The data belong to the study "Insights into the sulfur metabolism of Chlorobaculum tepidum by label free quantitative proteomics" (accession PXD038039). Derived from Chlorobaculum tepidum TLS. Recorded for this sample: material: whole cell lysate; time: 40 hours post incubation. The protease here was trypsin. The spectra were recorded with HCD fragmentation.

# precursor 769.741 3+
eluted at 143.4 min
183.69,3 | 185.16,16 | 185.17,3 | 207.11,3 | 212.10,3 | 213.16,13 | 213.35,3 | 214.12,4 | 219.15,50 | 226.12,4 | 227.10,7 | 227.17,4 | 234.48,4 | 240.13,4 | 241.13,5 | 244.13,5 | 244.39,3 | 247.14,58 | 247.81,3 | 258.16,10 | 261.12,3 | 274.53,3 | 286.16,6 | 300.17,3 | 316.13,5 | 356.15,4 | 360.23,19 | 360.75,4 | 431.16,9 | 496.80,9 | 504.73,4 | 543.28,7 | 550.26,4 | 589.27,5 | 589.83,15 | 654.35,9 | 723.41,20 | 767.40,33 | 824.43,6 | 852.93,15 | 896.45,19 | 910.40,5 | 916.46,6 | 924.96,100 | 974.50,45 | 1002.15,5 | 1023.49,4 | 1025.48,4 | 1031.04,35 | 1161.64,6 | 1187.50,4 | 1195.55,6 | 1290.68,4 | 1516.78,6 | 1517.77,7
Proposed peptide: FVLVGSGNPEEGELRPQLLD(-h2o)R (80%)
Precursor neutral mass: 2306.201 Da
Peaks accounted for:
internal-VL-CO: 185.16
internal-NP: 212.10
internal-VL: 213.16
a2: 219.15
internal-PQ: 226.12
internal-PE: 227.10
internal-LL: 227.17
internal-VGS: 244.13
b2: 247.14
internal-GSGN: 316.13
internal-PEE: 356.15
b3: 360.23
y8 2+: 496.80
y10 2+: 589.83
y11 2+: 654.35
y6: 723.41
y13 2+: 767.40
y14 2+: 824.43
y15 2+: 852.93
y16 2+: 896.45
y17-NH3 2+: 916.46
y17 2+: 924.96
y18 2+: 974.50
y19 2+: 1031.04
y10-NH3: 1161.64
y11-NH3: 1290.68
y13-NH3: 1516.78
y13-NH3 M+1: 1517.77